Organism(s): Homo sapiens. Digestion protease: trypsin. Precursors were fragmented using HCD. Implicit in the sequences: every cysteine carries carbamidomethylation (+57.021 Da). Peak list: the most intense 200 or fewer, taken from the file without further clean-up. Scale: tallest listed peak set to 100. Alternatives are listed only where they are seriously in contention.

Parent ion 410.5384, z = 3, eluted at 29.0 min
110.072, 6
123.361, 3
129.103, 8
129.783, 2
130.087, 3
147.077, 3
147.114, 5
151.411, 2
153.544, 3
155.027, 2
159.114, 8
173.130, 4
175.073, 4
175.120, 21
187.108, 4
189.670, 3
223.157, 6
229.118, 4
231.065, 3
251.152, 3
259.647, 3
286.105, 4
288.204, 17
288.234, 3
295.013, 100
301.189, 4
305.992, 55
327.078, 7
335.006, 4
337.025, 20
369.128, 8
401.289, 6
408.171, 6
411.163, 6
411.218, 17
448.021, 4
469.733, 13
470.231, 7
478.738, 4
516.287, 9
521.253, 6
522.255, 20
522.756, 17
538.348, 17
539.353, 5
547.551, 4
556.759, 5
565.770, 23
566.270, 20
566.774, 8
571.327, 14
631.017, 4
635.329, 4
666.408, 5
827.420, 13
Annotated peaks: 110.072: imm(H); 159.114: a2+; 175.120: y1+; 187.108: b2+; 288.204: y2+; 401.289: y3+; 469.733: y7-H2O++; 470.231: y7-H2O++ isotope; 478.738: y7++; 522.255: y8++; 522.756: y8++ isotope; 538.348: y4+; 539.353: y4+ isotope; 556.759: y9-H2O++; 565.770: y9++; 566.270: y9++ isotope; 566.774: y9++ 2nd isotope; 827.420: y6+
What it could be:
1. VSSECQ[Deamidated]HLIR [99%]
Chemical formula: C50H84N16O18S
Precursor error: +5.2 ppm
Matched intensity: 38%
Protein match: Serine/threonine-protein kinase pim-1 (PIM1, P11309)
Organism: Homo sapiens
Order taken from the database: C5-Q6